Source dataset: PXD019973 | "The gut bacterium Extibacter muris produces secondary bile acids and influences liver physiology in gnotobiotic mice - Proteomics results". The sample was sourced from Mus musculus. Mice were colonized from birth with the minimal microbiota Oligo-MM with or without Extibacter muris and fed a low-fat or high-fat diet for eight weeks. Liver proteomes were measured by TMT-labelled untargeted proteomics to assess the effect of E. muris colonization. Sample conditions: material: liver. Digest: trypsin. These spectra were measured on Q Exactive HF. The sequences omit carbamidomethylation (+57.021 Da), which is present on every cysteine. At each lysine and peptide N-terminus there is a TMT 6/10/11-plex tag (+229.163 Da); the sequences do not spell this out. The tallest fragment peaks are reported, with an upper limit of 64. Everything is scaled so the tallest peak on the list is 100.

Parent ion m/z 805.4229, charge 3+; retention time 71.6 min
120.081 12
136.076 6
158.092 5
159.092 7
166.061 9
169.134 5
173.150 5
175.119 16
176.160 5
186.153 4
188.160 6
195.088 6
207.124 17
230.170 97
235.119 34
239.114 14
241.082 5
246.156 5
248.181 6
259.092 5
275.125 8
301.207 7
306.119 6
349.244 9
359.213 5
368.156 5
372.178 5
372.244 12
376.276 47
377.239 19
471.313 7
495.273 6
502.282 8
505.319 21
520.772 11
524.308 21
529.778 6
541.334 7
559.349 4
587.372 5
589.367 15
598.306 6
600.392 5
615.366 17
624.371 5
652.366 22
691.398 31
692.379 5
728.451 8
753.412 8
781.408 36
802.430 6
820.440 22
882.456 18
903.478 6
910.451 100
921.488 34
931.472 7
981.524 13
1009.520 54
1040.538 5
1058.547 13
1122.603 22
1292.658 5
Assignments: 376.276: y1 +K, 505.319: y2 +E, 691.398: y3 +W, 820.440: y4 +E, 921.488: y5 +T, 1058.547: y6 +H, 529.778: y6++, 598.306: y7++ +H, 1292.658: y8 +P, 377.239: b1 +F, 524.308: b2 +F, 652.366: b3 +Q, 781.408: b4 +E, 910.451: b5 +E, 1009.520: b6 +V, 1122.603: b7 +I, 802.430: y4-H2O, 903.478: y5-H2O, 1040.538: y6-H2O, 520.772: y6-H2O++, 349.244: a1, 624.371: a3, 753.412: a4, 882.456: a5, 981.524: a6, 207.124: internal PH-CO, 235.119: internal PH, 239.114: internal HT, 241.082: internal EE-H2O, 259.092: internal EE, 275.125: internal HH, 368.156: internal HTE, 372.178: internal PHH, 120.081: immonium F, 159.092: immonium W, 230.170: cleaved tag
Top hit: FFQEEVIPHHTEWEK
Estimated confidence: 0.99
Modifications: only the fixed ones
Monoisotopic mass: 2413.2472 Da
Precursor mass error: -0.1 ppm
Bond coverage: 14 of 14
Protein match: Long-chain specific acyl-CoA dehydrogenase, mitochondrial (Acadl, P51174)
Neutral mass: 2413.247 Da